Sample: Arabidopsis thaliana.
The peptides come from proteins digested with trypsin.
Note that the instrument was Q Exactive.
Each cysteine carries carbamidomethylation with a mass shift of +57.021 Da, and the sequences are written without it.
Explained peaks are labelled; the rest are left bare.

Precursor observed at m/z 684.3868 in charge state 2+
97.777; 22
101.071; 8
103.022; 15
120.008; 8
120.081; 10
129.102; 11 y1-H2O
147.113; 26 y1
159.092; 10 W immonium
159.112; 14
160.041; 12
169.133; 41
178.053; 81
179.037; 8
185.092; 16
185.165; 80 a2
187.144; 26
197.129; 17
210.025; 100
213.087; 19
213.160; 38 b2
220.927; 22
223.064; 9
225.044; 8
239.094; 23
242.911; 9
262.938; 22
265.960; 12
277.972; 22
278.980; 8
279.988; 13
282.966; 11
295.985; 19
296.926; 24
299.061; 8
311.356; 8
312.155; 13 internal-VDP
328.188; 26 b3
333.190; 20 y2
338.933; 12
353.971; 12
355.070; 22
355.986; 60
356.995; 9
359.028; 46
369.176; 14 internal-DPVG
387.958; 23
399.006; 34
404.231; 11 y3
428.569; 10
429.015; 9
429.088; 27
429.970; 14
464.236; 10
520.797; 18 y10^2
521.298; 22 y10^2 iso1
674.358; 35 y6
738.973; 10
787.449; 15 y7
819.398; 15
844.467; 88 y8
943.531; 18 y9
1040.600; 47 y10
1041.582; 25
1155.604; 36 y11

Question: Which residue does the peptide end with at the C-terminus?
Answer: K (lysine).

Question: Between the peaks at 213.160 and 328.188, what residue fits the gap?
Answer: The spacing comes out at 115.028. That corresponds to aspartate (D), residue mass 115.027.

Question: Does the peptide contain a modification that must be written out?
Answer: No.

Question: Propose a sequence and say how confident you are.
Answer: IVDPVGLGNVAWK
Estimated probability: 0.99
Also possible: none